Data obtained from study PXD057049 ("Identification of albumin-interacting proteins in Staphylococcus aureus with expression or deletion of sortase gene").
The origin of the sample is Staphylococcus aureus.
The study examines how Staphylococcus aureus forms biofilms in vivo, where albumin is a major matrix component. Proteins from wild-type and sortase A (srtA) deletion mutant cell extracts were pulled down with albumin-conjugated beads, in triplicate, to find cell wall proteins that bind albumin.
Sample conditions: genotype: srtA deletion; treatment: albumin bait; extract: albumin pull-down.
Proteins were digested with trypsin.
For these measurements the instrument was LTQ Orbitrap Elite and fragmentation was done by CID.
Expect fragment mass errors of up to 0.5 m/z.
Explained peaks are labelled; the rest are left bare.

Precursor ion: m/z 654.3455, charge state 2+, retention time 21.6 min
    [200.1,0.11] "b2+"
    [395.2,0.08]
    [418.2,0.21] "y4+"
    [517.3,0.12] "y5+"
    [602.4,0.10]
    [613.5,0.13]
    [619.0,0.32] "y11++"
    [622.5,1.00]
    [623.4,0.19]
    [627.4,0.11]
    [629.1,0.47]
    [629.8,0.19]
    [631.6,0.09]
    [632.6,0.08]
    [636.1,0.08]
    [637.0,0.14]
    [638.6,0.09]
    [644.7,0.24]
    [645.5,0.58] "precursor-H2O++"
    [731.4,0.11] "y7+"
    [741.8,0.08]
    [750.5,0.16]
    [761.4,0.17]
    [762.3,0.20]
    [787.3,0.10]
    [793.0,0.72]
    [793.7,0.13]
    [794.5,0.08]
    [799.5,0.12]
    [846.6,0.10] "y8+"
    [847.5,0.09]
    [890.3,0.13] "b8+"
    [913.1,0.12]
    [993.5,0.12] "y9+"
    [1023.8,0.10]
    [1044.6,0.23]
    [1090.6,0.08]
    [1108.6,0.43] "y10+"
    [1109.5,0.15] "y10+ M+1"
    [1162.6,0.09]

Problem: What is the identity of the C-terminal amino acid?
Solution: It is lysine (K).

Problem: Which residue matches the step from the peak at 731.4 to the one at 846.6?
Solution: For a gap of 115.2, the match is aspartate (D), with residue mass 115.0.

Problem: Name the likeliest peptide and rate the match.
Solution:
* AKDM[Oxidation]DTIVSLAK	99%

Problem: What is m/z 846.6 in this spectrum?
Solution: The ion at m/z 846.6 is y8+, corresponding to the last 8 residues (DTIVSLAK), charge 1+.

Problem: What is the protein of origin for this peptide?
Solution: Glycine--tRNA ligase (glyQS, P67034), residues 2 to 13.

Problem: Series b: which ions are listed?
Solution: b2 and b8.

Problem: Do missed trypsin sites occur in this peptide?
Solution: 1 skipped, after K2.